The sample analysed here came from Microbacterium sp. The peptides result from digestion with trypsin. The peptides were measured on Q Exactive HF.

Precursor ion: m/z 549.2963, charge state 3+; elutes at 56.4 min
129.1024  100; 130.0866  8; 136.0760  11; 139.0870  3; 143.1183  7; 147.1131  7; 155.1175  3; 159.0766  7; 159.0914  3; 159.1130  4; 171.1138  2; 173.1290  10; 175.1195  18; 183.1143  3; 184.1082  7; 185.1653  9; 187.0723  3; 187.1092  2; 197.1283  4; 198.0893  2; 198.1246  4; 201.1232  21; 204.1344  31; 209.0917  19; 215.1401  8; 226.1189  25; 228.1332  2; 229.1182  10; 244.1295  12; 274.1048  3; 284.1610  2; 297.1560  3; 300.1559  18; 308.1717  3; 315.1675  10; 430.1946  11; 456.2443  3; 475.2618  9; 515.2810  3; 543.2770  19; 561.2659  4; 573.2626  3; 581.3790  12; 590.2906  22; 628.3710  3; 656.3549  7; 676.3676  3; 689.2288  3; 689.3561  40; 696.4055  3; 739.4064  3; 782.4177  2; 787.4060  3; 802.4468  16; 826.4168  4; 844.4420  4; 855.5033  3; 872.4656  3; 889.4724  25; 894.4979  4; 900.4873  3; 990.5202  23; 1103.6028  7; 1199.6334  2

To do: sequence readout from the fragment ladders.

Precursor m/z 549.2963, charge 3+, neutral mass 1644.867 Da.

The y ladder begins at 19.018 (water plus a proton) and is read from the C-terminus:
y1 147.1131: +128.0953 = K
y2 204.1344: +57.0213 = G
y4 475.2618: +271.1274 = a gap that fits D + R (order open)
y5 590.2906: +115.0288 = D
y6 689.3561: +99.0655 = V
y7 802.4468: +113.0907 = L/I
y8 889.4724: +87.0256 = S
y9 990.5202: +101.0478 = T
y10 1103.6028: +113.0826 = L/I
What remains between the final y ion and the whole peptide (MH+)? 542.27 = an open gap

b-ion series, N-terminus onward, starting at 1.007 (a proton):
b2 244.1295: +243.1222 = a gap that fits D + K, or R + S (order open)
b3 315.1675: +71.0380 = A
b4 430.1946: +115.0271 = D
b5 543.2770: +113.0824 = L/I
b6 656.3549: +113.0779 = L/I
b8 844.4420: +188.0871 = a gap that fits S + T (order open)

Reading, N- to C-terminus: {243.1222}ADLLTSLVD{271.1274}GK (unresolved stretches are given as masses). L = Leu or Ile.

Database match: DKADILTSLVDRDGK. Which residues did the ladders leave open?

DK accounts for the 243.1222 gap (calc. 243.122).
RD accounts for the 271.1274 gap (calc. 271.128).
Its calculated mass is 1644.868 Da, and the precursor gives 1644.867.

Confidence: 0.99
Peak labels:
y1+: 147.11
y2+: 204.13
y4+: 475.26
y5+: 590.29
y6+: 689.36
y7+: 802.45
y8+: 889.47
y9+: 990.52
y10+: 1103.60
b2+: 244.13
b3+: 315.17
b4+: 430.19
b5+: 543.28
b6+: 656.35
b8+: 844.44
y1-H2O+: 129.10
y1-NH3+: 130.09
y2-NH3+: 187.11
y5-NH3+: 573.26
b2-H2O+: 226.12
b3-H2O+: 297.16
b7-H2O+: 739.41
a5+: 515.28
a6+: 628.37
int AD-CO: 159.08
int SL-CO: 173.13
int SL-H2O: 183.11
int AD: 187.07
int LT-H2O: 197.13
int SL: 201.12
int LT: 215.14
int DI: 229.12
int ADI: 300.16